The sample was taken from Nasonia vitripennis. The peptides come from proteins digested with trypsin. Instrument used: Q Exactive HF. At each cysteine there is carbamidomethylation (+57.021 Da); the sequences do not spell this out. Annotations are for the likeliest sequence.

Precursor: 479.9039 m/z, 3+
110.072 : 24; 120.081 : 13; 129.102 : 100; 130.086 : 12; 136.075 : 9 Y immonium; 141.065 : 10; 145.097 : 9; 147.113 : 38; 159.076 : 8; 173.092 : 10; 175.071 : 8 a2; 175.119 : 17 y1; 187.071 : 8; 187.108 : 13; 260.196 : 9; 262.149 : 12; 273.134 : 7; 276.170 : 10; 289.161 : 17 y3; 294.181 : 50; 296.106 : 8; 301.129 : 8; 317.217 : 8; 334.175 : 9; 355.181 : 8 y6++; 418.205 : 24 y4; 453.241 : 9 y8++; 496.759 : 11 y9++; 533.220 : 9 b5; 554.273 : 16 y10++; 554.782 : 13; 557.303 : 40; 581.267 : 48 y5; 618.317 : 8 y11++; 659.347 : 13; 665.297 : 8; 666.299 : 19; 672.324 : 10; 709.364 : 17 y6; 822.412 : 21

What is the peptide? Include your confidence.
* DSKDSPVKYEGGR	99%

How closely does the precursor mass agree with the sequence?
The calculated value is m/z 479.9038, and the resulting error is +0.2 ppm.

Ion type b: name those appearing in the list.
b5.

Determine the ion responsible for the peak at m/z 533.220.
Ion b5 is the peak at m/z 533.220: the first 5 residues (DSKDS), charge 1+.